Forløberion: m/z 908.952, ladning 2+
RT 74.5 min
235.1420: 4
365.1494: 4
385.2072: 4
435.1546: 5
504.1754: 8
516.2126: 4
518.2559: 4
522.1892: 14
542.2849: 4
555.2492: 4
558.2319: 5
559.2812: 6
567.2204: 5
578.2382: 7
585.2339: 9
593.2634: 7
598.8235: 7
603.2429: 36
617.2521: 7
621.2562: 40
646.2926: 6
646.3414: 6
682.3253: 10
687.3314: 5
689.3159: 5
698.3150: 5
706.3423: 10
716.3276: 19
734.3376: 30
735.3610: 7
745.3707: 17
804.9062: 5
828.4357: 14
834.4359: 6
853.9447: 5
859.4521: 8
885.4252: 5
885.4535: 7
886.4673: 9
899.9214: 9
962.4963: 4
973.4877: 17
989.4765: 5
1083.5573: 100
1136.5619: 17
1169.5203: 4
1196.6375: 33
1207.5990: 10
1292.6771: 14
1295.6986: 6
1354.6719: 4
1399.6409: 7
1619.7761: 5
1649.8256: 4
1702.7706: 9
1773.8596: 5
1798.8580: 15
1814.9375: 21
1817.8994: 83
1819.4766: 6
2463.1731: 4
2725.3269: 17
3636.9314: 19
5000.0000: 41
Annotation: int(AM[+15.9949]DT) 435.15 | b5-H2O+ 504.18 | b5+ 522.19 | y10++ 542.28 | a6+ 593.26 | y11++ 598.82 | b6-H2O+ 603.24 | b6+ 621.26 | a7+ 706.34 | b7-H2O+ 716.33 | b7+ 734.34 | y7+ 828.44 | y8+ 885.45 | b10+ 989.48 | y10+ 1083.56 | y11+ 1196.64 | y12+ 1295.70
ID: SAM[+15.9949]DTVLPTGPGAWELR 0.90
Matched intensity: 42%; Backbone bonds with an ion: 5 of 16; Neutral mass: 1815.889 Da; Order not shown by the fragments: S1-T5, P8-T9, P11-R17

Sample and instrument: This one is from Adineta vaga. Conditions of this sample: material: whole animal soluble protein extract. Enzyme: trypsin. Data acquired on timsTOF Pro.